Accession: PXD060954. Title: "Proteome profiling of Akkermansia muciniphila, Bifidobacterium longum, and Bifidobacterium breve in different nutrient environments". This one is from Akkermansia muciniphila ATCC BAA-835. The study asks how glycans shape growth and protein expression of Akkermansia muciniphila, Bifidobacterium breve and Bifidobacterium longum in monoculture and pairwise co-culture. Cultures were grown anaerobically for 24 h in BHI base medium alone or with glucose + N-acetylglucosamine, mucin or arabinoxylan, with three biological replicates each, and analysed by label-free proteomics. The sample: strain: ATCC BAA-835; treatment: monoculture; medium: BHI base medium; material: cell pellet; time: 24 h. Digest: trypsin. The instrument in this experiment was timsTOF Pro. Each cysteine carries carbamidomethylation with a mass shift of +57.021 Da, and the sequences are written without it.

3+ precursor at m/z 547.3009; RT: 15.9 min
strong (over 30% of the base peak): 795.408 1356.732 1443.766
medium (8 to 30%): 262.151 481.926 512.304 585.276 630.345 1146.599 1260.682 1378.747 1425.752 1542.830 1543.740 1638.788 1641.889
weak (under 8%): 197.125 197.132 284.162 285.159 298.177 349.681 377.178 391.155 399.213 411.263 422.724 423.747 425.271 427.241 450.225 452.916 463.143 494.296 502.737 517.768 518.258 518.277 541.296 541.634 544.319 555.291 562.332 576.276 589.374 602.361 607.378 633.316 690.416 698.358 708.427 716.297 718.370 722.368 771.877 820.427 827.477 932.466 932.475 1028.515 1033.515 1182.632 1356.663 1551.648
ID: PVSPLITHPLHADSR (0.99)
Mods: none
Molecular formula: C73H118N22O21
Precursor error: -2.0 ppm
Matched intensity: 70%
Protein: DUF3313 domain-containing protein (Amuc_1105, B2UR46)
Residues: 2-16
Organism: Akkermansia muciniphila
Residues whose order the peaks leave open: H11-A12, S14-R15
Fragment matches: b2 (197.13); y2 (262.15); b3 (284.16); SPL internal (298.18); y6++ (349.68); y3 (377.18); y12+++ (452.92); y13+++ (481.93); b5 (494.30); prec-H2O+++ (541.30); prec-H2O+++ isotope (541.63); PLITH internal (562.33); y5 (585.28); b6-H2O (589.37); b6 (607.38); y11++ (630.35); b7-H2O (690.42); y6 (698.36); b7 (708.43); y7 (795.41); b8-H2O (827.48); y8 (932.47); y9 (1033.52); y10 (1146.60); y12 (1356.73); b13 (1378.75); y13-H2O (1425.75); y13 (1443.77); y14 (1542.83)